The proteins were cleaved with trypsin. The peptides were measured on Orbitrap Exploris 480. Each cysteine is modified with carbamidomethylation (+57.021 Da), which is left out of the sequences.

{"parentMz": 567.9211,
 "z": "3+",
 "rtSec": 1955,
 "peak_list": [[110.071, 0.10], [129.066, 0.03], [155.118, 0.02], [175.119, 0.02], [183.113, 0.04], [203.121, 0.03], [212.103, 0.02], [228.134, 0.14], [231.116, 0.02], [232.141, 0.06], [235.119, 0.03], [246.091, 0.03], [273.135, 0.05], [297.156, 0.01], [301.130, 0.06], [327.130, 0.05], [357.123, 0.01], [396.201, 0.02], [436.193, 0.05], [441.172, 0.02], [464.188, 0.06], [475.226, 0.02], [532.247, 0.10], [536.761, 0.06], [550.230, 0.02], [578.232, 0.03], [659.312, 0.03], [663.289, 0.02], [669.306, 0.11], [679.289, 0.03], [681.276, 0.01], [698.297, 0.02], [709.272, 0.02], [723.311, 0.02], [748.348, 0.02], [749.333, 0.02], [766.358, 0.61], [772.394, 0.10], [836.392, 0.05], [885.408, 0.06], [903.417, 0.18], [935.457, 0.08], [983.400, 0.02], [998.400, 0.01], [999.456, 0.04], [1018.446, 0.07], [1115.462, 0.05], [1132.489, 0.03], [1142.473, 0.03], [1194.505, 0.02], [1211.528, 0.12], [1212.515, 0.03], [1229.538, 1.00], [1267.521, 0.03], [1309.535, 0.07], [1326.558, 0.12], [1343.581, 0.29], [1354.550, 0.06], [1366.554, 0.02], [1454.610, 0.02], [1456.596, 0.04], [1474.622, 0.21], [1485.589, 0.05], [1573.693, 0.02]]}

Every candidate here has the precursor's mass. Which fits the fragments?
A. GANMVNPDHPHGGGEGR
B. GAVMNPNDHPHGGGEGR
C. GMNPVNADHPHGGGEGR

Result: B, GAVMNPNDHPHGGGEGR. How many b and y ions match? 11 for A, 15 for B and 8 for C.

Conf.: 99%
Ion assignments: 1229.538 y12+ | 766.358 y8+ | 1343.581 y13+ | 1474.622 y14+ | 903.417 y9+ | 228.134 b3+ | 1326.558 y13-NH3+ | 1211.528 y12-H2O+ | 669.306 y7+ | 532.247 y6+ | 110.071 H immonium | 1018.446 y10+ | 464.188 internal-PNDH | 885.408 y9-H2O+ | 232.141 y2+ | 1115.462 y11-NH3+ | 327.130 internal-PND | 203.121 internal-VM-CO | 1212.515 y12-NH3+ | 246.091 internal-MN | 235.119 internal-HP | 1267.521 b13-NH3+ | 1132.489 y11+ | 129.066 b2+ | 1573.693 y15+ | 748.348 y8-H2O+ | 475.226 y5+ | 749.333 y8-NH3+ | 663.289 y13-H2O++ | 175.119 y1+ | 231.116 internal-VM | 441.172 internal-NPND | 212.103 internal-NP | 698.297 internal-PNDHPH